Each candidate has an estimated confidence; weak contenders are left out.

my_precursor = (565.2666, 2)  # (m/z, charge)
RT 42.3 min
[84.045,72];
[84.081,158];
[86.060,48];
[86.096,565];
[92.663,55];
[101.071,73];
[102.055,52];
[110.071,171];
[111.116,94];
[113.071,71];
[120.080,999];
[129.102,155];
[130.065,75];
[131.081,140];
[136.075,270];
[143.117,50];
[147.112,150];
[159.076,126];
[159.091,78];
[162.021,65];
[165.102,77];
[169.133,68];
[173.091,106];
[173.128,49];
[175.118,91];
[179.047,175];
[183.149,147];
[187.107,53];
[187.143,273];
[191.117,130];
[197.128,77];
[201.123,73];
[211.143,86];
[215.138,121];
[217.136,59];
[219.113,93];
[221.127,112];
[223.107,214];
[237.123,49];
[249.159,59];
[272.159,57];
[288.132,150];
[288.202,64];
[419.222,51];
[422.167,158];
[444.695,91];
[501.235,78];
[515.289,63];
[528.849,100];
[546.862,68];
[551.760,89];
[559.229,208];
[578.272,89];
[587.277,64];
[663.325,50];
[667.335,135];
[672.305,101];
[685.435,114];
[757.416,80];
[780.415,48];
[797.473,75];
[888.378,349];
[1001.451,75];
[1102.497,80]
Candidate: QLSELHC[Carbamidomethyl]DK
Match confidence: high, 99%
PTMs: carbamidomethylation on C7 | Chemical formula: C46H76N14O17S | Precursor mass error: -4.2 ppm | Backbone bonds with an ion: 6 of 8 | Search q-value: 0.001 | Peptide ends: one end was not made by the enzyme | Residues whose order the peaks leave open: S3-E4, C7-D8
Ion assignments:
| m/z | ion |
|---|---|
| 84.045 | E-H2O immonium |
| 84.081 | K-NH3 immonium |
| 86.096 | L/I immonium |
| 101.071 | a1 |
| 102.055 | E immonium |
| 110.071 | H immonium |
| 129.102 | y1-H2O |
| 147.112 | y1 |
| 422.167 | y3 |
| 444.695 | y7++ |
| 501.235 | y8++ |
| 559.229 | y4 |
| 672.305 | y5 |
| 888.378 | y7 |
| 1001.451 | y8 |

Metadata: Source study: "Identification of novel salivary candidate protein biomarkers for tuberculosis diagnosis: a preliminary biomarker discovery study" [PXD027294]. Organism(s): Homo sapiens. Recorded for this sample: material: saliva. Protease: trypsin. Measured on Q Exactive (HCD).